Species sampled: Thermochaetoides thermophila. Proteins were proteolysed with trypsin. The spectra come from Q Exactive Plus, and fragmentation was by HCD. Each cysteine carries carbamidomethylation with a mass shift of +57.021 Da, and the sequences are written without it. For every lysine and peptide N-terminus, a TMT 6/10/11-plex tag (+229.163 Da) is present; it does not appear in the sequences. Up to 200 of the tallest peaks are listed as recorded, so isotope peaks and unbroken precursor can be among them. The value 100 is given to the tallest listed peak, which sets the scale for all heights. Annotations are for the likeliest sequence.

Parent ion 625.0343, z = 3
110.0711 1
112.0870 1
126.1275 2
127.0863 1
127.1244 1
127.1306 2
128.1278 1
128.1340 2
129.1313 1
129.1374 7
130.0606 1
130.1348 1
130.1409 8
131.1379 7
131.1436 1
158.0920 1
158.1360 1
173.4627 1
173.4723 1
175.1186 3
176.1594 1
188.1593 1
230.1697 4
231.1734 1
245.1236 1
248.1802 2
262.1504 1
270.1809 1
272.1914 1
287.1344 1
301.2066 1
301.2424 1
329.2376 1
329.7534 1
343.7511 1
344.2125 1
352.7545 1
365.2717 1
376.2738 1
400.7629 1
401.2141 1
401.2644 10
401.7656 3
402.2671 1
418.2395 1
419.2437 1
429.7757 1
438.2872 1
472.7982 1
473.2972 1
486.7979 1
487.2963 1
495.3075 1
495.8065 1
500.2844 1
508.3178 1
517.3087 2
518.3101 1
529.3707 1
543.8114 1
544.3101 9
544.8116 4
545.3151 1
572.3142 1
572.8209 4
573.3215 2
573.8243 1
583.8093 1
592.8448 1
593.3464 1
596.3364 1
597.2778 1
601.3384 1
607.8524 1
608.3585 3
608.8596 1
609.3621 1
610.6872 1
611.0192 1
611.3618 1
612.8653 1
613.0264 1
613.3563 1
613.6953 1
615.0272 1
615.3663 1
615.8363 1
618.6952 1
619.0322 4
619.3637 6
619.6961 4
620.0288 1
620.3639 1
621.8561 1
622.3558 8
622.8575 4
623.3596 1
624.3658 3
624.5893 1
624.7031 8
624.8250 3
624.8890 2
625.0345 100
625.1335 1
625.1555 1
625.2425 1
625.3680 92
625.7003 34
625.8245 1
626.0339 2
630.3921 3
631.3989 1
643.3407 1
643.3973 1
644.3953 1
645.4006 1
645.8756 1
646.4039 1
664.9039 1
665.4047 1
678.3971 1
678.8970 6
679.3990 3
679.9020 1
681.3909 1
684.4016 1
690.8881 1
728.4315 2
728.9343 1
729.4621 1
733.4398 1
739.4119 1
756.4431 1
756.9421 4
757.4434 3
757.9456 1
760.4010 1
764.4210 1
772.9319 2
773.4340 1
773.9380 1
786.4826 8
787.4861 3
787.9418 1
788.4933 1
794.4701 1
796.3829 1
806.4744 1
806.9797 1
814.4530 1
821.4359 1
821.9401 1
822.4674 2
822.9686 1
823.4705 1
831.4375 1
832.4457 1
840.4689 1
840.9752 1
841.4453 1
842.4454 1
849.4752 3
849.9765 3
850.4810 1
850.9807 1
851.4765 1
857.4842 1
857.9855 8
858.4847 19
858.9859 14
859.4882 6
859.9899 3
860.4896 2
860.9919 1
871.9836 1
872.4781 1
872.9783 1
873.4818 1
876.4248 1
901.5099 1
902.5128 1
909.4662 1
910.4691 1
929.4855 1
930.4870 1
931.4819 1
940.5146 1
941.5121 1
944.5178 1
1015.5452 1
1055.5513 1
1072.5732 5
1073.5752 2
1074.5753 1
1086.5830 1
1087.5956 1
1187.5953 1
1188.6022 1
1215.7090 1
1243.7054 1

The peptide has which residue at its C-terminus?
Arginine, written R.

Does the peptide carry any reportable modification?
The answer is no.

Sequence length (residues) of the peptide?
The peptide has 14 residues.

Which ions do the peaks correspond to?
m/z 175.1186: y1
m/z 262.1504: y2
m/z 418.2395: y4
m/z 517.3087: y5
m/z 630.3921: y6
m/z 729.4621: y7
m/z 786.4826: y8
m/z 901.5099: y9
m/z 1015.5452: y10
m/z 1072.5732: y11
m/z 1187.5953: y12
m/z 772.9319: y13++
m/z 329.2376: b1
m/z 343.7511: b2++
m/z 401.2644: b3++
m/z 429.7757: b4++
m/z 486.7979: b5++
m/z 544.3101: b6++
m/z 572.8209: b7++
m/z 1243.7054: b8
m/z 622.3558: b8++
m/z 678.8970: b9++
m/z 728.4315: b10++
m/z 756.9421: b11++
m/z 806.4744: b12++
m/z 158.0920: y1-NH3
m/z 245.1236: y2-NH3
m/z 401.2141: y4-NH3
m/z 500.2844: y5-NH3
m/z 1055.5513: y11-NH3
m/z 764.4210: y13-NH3++
m/z 301.2424: a1
m/z 1215.7090: a8
m/z 619.0322: precursor-H2O+++
m/z 619.3637: precursor-NH3+++
m/z 625.0345: precursor+++
m/z 270.1809: int(GVI)
m/z 112.0870: imm(R-NH3)
m/z 230.1697: intact tag
m/z 126.1275: tag reporter
m/z 127.1244: tag reporter
m/z 127.1306: tag reporter
m/z 128.1278: tag reporter
m/z 128.1340: tag reporter
m/z 129.1313: tag reporter
m/z 129.1374: tag reporter
m/z 130.1348: tag reporter
m/z 130.1409: tag reporter
m/z 131.1379: tag reporter
m/z 131.1436: tag reporter
m/z 231.1734: intact tag isotope
m/z 401.7656: b3++ isotope
m/z 402.2671: b3++ 2nd isotope
m/z 419.2437: y4 isotope
m/z 487.2963: b5++ isotope
m/z 518.3101: y5 isotope
m/z 544.8116: b6++ isotope
m/z 545.3151: b6++ 2nd isotope
m/z 573.3215: b7++ isotope
m/z 573.8243: b7++ 2nd isotope
m/z 619.6961: precursor-NH3+++ isotope
m/z 620.0288: precursor-NH3+++ 2nd isotope
m/z 620.3639: precursor-NH3+++ 3rd isotope
m/z 622.8575: b8++ isotope
m/z 623.3596: b8++ 2nd isotope
m/z 631.3989: y6 isotope
m/z 679.3990: b9++ isotope
m/z 679.9020: b9++ 2nd isotope
m/z 728.9343: b10++ isotope
m/z 757.4434: b11++ isotope
m/z 757.9456: b11++ 2nd isotope
m/z 773.4340: y13++ isotope
m/z 773.9380: y13++ 2nd isotope
m/z 787.4861: y8 isotope
m/z 788.4933: y8 2nd isotope
m/z 806.9797: b12++ isotope
m/z 902.5128: y9 isotope
m/z 1073.5752: y11 isotope
m/z 1074.5753: y11 2nd isotope
m/z 1188.6022: y12 isotope

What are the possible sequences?
* VKDGNDGVIVGVSR - 99%

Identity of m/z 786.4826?
m/z 786.4826 is due to y8, that is, the last 8 residues (GVIVGVSR), charge 1+.

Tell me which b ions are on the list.
b1, b2, b3, b4, b5, b6, b7, b8, b9, b10, b11 and b12.